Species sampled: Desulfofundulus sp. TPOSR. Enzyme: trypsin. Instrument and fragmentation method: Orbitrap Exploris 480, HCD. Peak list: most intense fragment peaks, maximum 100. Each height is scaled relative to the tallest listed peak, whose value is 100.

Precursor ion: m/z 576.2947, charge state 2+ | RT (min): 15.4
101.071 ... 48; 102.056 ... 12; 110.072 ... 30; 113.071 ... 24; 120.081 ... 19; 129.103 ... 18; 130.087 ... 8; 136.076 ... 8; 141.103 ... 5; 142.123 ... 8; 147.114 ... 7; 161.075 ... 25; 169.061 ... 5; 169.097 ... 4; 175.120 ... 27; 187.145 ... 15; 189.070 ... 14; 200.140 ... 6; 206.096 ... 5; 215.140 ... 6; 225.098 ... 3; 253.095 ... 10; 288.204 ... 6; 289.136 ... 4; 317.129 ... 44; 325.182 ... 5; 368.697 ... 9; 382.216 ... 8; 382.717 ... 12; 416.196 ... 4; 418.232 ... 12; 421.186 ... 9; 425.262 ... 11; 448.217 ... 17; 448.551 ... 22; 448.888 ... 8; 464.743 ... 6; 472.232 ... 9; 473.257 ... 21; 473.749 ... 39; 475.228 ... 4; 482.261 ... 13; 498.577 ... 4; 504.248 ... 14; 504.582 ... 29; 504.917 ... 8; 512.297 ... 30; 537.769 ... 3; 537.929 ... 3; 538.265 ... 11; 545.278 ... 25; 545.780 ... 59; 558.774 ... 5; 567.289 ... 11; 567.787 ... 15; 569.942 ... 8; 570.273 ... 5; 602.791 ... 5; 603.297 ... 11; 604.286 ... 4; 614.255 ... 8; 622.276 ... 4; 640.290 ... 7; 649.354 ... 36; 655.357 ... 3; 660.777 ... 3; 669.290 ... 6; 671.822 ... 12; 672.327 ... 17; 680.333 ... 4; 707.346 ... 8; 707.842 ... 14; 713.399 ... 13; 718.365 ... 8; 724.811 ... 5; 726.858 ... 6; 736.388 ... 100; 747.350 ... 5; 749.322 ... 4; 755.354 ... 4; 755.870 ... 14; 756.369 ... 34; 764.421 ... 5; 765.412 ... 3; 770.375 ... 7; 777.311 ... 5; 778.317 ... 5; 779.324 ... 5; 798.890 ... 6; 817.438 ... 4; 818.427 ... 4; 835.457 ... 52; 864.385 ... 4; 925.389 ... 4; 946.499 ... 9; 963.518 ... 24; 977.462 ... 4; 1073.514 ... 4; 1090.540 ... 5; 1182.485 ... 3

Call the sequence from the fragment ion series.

Charge 2+ and m/z 576.2947 put the neutral mass of the precursor at 1150.575 Da.

In the y series, reading runs from the C-terminus and begins at water plus a proton (19.018):
y1 175.120: +156.102 = R
y2 288.204: +113.084 = L/I
y3 425.262: +137.058 = H
y4 512.297: +87.035 = S
y5 649.354: +137.057 = H
y6 736.388: +87.034 = S
y7 835.457: +99.069 = V
y8 963.518: +128.061 = Q
What is left from the last y ion to MH+: 188.06 = a gap that could be G + M, or S + T

Reading the b ions from the N-terminus, with a proton (1.007) as the start:
b2 189.070: +188.063 = a gap that could be G + M, or S + T
b3 317.129: +128.059 = Q
b4 416.196: +99.067 = V
b6 640.290: +224.094 = a gap that could be H + S
b8 864.385: +224.095 = a gap that could be H + S
b9 977.462: +113.077 = L/I
Gap between the last b ion and the whole peptide (MH+, less water): 156.11 = R

So far the sequence reads [188.063 Da]QVSHSHLR, with masses in place of the unread parts. I and L are not distinguished.

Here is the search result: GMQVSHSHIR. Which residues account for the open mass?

- GM: calculated 188.062, observed 188.063
Peptide mass: 1150.567 Da (calculated).

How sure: 0.99
Fragment matches:
ion	m/z
y6	736.388
y7	835.457
Imm-Q	101.071
b3	317.129
y8-NH3++	473.749
y5	649.354
Imm-H	110.072
y4	512.297
y1	175.120
a2	161.075
y8	963.518
y8-H2O++	473.257
p-H2O++ isotope	567.787
b2	189.070
y8++	482.261
y7++	418.232
p-H2O++	567.289
y3	425.262
y6++	368.697
y8-NH3	946.499
b6	640.290
y2	288.204
y5++	325.182
y7-NH3	818.427
b6-H2O	622.276
b8	864.385
b4	416.196
a3	289.136
b9	977.462
y7-H2O	817.438
int SH	225.098